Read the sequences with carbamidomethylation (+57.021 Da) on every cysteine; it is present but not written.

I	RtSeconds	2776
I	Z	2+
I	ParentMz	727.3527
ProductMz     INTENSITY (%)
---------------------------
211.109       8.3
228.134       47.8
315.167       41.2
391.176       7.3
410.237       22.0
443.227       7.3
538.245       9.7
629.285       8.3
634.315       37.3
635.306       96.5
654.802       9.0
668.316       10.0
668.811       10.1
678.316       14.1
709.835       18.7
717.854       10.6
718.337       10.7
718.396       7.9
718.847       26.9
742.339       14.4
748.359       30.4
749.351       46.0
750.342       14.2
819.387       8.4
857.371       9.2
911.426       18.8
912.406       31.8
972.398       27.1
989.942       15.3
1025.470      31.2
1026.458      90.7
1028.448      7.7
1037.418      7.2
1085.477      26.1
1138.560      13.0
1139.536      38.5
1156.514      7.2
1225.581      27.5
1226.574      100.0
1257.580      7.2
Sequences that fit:
  VQSINYNPFDQ(deam)K (confidence 70%)
  VQSIN(deam)YNPFDQK (confidence 10%)
  VQSINYN(deam)PFDQK (confidence 10%)
Positional isomers that this scan does not fully resolve.
Species: Homo sapiens
Marked peaks (best match): 1226.574 y10, 635.306 y5, 1026.458 y8, 228.134 b2, 749.351 y6, 315.167 b3, 1139.536 y9, 912.406 y7, 718.847 parent-NH3^2+, 410.237 b4-H2O, 718.337 parent-H2O^2+, 668.811 y11-H2O^2+, 538.245 y4, 819.387 b7, 211.109 b2-NH3, 391.176 y3, 443.227 int(QSIN)

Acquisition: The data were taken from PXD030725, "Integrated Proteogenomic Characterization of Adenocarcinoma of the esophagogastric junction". Sample organism: Homo sapiens. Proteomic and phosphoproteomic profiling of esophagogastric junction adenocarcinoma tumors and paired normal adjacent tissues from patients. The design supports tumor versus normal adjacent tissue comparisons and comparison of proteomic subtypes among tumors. The sample: material: esophagogastric junction tissue. The peptides come from proteins digested with trypsin. The peptides were measured on autoflex.